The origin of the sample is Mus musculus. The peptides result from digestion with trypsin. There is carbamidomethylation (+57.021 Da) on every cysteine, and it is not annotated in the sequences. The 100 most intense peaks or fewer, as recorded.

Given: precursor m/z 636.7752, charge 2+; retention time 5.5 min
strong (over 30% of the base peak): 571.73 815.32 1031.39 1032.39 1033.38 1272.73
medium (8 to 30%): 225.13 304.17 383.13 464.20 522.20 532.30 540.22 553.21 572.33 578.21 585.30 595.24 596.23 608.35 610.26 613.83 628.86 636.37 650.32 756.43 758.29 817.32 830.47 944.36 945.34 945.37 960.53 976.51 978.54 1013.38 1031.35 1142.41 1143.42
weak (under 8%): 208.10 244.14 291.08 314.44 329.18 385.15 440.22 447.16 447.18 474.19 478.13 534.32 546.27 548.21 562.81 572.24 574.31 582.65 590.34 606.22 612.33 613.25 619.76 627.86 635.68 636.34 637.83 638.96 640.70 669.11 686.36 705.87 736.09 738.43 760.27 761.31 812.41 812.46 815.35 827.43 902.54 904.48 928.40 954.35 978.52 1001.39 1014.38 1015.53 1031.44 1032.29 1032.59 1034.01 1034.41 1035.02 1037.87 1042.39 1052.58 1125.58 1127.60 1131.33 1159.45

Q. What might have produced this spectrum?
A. LQSEGYMCER (confident)

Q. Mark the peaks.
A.
mz,ion
464.20,y3 +CER
595.24,y4 +M
758.29,y5 +Y
815.32,y6 +G
944.36,y7 +E
1031.39,y8 +S
1159.45,y9 +Q
329.18,b3 +LQS
447.16,y3-NH3
578.21,y4-NH3
1013.38,y8-H2O
1142.41,y9-NH3
440.22,b4-H2O
945.37,y7 isotope
1014.38,y8-H2O isotope
1032.39,y8 isotope